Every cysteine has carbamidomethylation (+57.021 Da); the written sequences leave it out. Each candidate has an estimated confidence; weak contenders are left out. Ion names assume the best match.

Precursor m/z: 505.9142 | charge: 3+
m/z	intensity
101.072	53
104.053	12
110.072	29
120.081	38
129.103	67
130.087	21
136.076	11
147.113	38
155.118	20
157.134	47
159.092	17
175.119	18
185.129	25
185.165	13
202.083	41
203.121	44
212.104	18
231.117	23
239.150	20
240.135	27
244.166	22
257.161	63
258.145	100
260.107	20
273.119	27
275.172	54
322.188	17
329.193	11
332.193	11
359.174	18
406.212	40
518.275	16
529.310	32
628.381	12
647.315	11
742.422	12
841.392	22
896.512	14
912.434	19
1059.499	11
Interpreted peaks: 147.113 [y1], 275.172 [y2], 332.193 [y3], 518.275 [y4], 647.315 [y5], 841.392 [y7], 912.434 [y8], 1059.499 [y9], 185.129 [b2], 129.103 [y1-H2O], 130.087 [y1-NH3], 257.161 [y2-H2O], 258.145 [y2-NH3], 157.134 [a2], 244.166 [a3], 202.083 [int. SN], 273.119 [int. ASN], 101.072 [immonium Q], 110.072 [immonium H], 120.081 [immonium F], 159.092 [immonium W]
Leading candidate: LASNAFAGHEWGQK - near certain
Formula: C68H98N20O20
Monoisotopic mass: 1514.7266 Da
Bond coverage: 9 of 13
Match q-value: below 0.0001
From protein: Srp40 C-terminal domain-containing protein (NCU04047, Q7RZG9)
Protein positions: 447-460
Organism: Neurospora crassa
Order taken from the database: L1-A2, S3-A5, G8-H9

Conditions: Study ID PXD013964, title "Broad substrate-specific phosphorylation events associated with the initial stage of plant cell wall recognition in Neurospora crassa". The biological material was derived from Neurospora crassa. Sample details: strain: FGSC 2489; genotype: wild type; medium: Vogel's salts, pre-grown on 2% sucrose; treatment: D-galacturonic acid + L-rhamnose; dose: 1 mM each; time: 2 minute. Proteins were subjected to digestion with trypsin. These spectra were measured on Q Exactive.